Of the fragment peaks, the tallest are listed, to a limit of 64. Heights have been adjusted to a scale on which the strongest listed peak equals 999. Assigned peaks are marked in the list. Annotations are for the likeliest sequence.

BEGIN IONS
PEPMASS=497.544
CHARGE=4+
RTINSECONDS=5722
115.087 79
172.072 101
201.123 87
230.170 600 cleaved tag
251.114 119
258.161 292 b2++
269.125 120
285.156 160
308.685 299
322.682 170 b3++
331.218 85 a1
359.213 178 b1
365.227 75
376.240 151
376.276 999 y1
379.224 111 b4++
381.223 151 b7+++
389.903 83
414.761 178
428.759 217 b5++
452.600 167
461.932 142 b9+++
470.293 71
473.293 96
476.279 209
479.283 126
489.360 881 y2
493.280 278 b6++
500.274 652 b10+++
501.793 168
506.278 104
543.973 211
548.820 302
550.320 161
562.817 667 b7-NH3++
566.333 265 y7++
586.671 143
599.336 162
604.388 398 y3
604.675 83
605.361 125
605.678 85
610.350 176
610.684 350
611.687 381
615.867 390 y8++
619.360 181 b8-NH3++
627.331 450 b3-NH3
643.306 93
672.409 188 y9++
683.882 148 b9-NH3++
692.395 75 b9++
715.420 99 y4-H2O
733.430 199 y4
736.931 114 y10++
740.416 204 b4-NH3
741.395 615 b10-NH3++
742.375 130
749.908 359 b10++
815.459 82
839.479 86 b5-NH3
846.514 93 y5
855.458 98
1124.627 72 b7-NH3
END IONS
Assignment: (+229.16)-ERELVERLEDLK(+229.16)
Match confidence: 99%
Mods: a TMT 6/10/11-plex tag on the N-terminus and a TMT 6/10/11-plex tag on K12
Theoretical neutral mass: 1986.1515 Da
Share of listed intensity explained: 65%
Organism: Mus musculus

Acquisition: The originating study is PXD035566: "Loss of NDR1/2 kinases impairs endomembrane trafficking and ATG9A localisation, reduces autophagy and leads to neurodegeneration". Taxonomy: Mus musculus. Sample conditions: strain: C57BL/6J background; material: hippocampus; time: postnatal day 20; extract: total proteome (phospho-enrichment flow-through), high-pH reversed-phase fraction; tmt mix: 5 control and 5 Ndr1/2 double knockout hippocampi; fraction: high-pH fraction 4. The protease here was trypsin. Run on Orbitrap Eclipse, fragmented with HCD.